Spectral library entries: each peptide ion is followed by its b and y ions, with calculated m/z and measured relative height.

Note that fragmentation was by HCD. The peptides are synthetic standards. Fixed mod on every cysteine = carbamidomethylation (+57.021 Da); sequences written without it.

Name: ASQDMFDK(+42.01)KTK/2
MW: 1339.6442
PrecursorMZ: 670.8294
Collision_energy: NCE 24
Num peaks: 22
147.113 19 y1
159.076 13 b2
248.160 25 y2
287.135 9 b3
376.255 17 y3
402.162 42 b4
470.252 8 y7 2+
527.766 11 y8 2+
533.202 18 b5
546.361 44 y4
591.795 98 y9 2+
635.311 100 y10 2+
661.388 35 y5
680.271 8 b6
795.298 15 b7
808.456 72 y6
939.497 62 y7
965.403 3 b8
1054.524 92 y8
1093.498 12 b9
1182.582 13 y9
1194.546 13 b10

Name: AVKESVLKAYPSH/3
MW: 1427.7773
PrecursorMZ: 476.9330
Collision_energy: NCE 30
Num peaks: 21
156.077 70 y1
171.113 22 b2
243.109 12 y2
258.145 6 b5 2+
340.162 69 y3
351.682 17 y6 2+
428.250 10 b4
463.787 5 b9 2+
501.274 15 y9 2+
503.225 27 y4
515.282 7 b5
565.796 24 y10 2+
574.262 40 y5
614.351 17 b6
629.843 100 y11 2+
679.377 9 y12 2+
702.357 21 y6
727.435 10 b7
815.441 9 y7
1001.541 6 y9
1130.584 6 y10

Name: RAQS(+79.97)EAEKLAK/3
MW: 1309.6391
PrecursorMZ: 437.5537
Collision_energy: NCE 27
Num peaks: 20
147.113 76 y1
178.606 5 b3 2+
218.150 34 y2
228.146 28 b2
230.168 17 y4 2+
294.689 18 y5 2+
330.208 100 y6 2+
331.234 46 y3
356.204 43 b3
362.145 3 b6 2+
394.729 6 y7 2+
459.329 59 y4
547.255 11 b9 2+
582.774 11 b10 2+
588.372 82 y5
652.245 10 b5
659.409 76 y6
723.282 9 b6
788.451 4 y7
852.325 13 b7

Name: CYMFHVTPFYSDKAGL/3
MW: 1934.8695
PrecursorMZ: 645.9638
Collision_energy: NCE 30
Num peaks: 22
132.102 12 y1
324.101 27 b2
370.138 36 b5 2+
377.193 10 y7 2+
388.255 16 y4
419.672 22 b6 2+
455.142 16 b3
470.196 19 b7 2+
499.253 78 y9 2+
503.282 22 y5
518.723 16 b8 2+
590.314 100 y6
602.210 17 b4
739.269 48 b5
753.378 83 y7
806.895 21 y14 2+
838.337 30 b6
900.446 37 y8
939.385 53 b7
997.499 82 y9
1098.547 21 y10
1183.506 24 b9